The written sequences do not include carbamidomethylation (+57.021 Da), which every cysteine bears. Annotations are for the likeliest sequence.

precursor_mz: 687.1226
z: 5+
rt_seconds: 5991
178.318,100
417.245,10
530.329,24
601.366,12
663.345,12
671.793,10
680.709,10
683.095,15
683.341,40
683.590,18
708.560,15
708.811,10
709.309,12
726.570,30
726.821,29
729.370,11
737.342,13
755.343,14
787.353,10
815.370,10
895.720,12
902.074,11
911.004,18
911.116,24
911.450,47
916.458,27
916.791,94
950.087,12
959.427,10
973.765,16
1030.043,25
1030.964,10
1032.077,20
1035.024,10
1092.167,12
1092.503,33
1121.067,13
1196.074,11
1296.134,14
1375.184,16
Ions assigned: 417.245 y3 +ELR, 530.329 y4 +L, 601.366 y5 +A, 902.074 z24 3+, 729.370 c6, 737.342 c13 2+, 950.087 c25 3+, 973.765 c26 3+ +A, 1092.167 c29 3+ +LEL, 671.793 b12-NH3 2+, 1092.503 c29 3+ 13C
Peptide matches:
#1 TVDHMKDEAANFPDPADRASQEEEFALELR [tentative]
Precursor neutral mass: 3430.577 Da

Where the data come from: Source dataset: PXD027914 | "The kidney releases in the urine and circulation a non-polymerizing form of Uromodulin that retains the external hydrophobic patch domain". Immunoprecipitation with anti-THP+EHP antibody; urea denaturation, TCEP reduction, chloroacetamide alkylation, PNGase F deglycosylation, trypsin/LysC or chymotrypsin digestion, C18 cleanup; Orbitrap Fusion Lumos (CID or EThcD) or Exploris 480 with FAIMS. Experimental condition: organism: Homo sapiens; method: Orbitrap Fusion Lumos, trypsin digest, EThcD. Digestion protease: trypsin. Precursors were fragmented using EThcD.